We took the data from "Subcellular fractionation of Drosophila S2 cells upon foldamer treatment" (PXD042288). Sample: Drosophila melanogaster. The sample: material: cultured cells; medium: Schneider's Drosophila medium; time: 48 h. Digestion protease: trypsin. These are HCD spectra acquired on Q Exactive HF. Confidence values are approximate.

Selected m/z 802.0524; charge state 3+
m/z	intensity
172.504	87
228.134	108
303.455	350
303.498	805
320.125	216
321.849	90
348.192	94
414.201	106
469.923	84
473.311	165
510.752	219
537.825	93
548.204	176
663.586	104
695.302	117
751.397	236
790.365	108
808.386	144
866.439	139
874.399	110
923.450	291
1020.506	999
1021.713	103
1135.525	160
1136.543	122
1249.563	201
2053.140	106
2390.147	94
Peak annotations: y4 = 473.311, y6 +YD = 751.397, y7 +D = 866.439, y8 +G = 923.450, y9 +P = 1020.506, y9(2+) = 510.752, y10 +D = 1135.525, y11 +N = 1249.563, b3 +DGF = 320.125, b6 +FDI = 695.302, b7 +L = 808.386, y20-17(2+) = 1136.543, b7-18 = 790.365, internal LN = 228.134, internal LYA = 348.192, internal ALND = 414.201
Potential peptides:
#1 DGFFDILYALNDPGDYDINVK 0.99
PTMs: none; Molecular formula: C111H158N24O36; Calculated mass: 2403.1271 Da; Matched intensity: 61%; Backbone bonds with an ion: 10 of 20; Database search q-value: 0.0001; Protein's organism: Drosophila melanogaster; Measured neutral mass: 2403.135 Da